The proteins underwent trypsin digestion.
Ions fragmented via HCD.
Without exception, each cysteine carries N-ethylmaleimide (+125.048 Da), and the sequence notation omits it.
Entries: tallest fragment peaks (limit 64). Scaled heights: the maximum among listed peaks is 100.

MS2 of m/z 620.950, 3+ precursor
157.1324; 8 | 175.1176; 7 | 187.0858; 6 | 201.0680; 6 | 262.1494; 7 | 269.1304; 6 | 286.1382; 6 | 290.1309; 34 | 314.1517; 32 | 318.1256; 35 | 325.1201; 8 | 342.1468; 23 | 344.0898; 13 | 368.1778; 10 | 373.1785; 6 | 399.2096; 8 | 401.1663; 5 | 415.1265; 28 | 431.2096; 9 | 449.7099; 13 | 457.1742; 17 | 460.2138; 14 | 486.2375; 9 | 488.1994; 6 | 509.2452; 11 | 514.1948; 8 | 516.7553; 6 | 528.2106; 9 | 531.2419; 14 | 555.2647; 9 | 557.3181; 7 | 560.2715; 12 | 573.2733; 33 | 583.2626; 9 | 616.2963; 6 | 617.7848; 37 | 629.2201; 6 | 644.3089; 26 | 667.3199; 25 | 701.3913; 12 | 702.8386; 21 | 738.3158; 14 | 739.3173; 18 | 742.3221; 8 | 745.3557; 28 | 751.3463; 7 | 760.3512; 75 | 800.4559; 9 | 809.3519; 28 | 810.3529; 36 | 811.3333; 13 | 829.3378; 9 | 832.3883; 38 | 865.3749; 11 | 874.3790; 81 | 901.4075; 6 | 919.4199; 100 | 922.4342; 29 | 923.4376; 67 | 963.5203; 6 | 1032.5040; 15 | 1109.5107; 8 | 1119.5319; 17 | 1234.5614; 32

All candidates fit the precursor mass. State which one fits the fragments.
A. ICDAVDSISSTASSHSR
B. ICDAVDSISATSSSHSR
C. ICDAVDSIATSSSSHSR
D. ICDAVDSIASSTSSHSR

Answer: A
Matched fragment ions of the b and y series: 25 for A, 23 for B, 22 for C and 22 for D.

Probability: 99%
Identified fragments: y1 at 175.1176, y2 at 262.1494, int. DAV at 286.1382, a2 at 314.1517, b2 at 342.1468, int. CD at 344.0898, y7^2 at 373.1785, y3 at 399.2096, int. DAVD at 401.1663, int. CDA at 415.1265, b3 at 457.1742, y9^2 at 460.2138, y4 at 486.2375, int. CDAV at 514.1948, y10^2 at 516.7553, b4 at 528.2106, y5-H2O at 555.2647, y11^2 at 560.2715, y5 at 573.2733, y12^2 at 617.7848, y6 at 644.3089, y13^2 at 667.3199, y14^2 at 702.8386, y7 at 745.3557, y15-H2O^2 at 751.3463, y15^2 at 760.3512, b7-H2O at 811.3333, b7 at 829.3378, y8 at 832.3883, y16-H2O^2 at 865.3749, y16^2 at 874.3790, y9-H2O at 901.4075, y9 at 919.4199, y10 at 1032.5040, y11 at 1119.5319, y12 at 1234.5614
Apparently also in the isolation window: MWLANDGNYR, charge 2, m/z 620.28; its peaks: b2 at 318.1256, b3 at 431.2096, y4 at 509.2452, y6 at 738.3158, y7 at 809.3519, y8 at 922.4342